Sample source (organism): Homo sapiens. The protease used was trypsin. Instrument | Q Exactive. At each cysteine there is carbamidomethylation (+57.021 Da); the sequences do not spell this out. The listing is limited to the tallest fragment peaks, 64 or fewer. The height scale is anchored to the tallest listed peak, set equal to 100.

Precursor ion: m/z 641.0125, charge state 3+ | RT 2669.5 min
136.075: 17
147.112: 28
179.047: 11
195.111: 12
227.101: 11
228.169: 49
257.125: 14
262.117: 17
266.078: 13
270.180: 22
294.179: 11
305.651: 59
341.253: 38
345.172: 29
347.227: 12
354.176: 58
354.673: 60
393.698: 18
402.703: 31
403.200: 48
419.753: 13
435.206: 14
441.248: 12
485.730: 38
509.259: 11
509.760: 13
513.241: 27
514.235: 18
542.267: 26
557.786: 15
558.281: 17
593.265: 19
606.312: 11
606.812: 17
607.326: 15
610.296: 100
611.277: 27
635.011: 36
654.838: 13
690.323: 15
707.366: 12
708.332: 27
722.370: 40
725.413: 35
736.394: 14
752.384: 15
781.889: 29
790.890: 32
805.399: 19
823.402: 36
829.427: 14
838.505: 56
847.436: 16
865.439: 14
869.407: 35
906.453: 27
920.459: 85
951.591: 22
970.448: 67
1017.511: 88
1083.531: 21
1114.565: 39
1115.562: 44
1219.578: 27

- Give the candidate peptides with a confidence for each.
  VKIPEGTILTM(+15.99)DM(+15.99)LTVK
Certainty: 0.99

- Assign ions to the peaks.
  970.448: y8
838.505: b8
228.169: b2
722.370: y6
485.730: y8^2+
341.253: b3
635.011: p-18^3+
869.407: y7
725.413: b7
790.890: y14^2+
781.889: y14-18^2+
147.112: y1
906.453: y8-64
542.267: y9^2+
951.591: b9
1083.531: y9
847.436: y15^2+
435.206: y7^2+
829.427: b15-18^2+
419.753: b8^2+
347.227: y3

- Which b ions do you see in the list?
  b2, b3, b7, b8 and b9.

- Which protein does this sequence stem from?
  N-acetylneuraminate-9-phosphate synthase (NANS, Q9NR45), residues 299 to 315.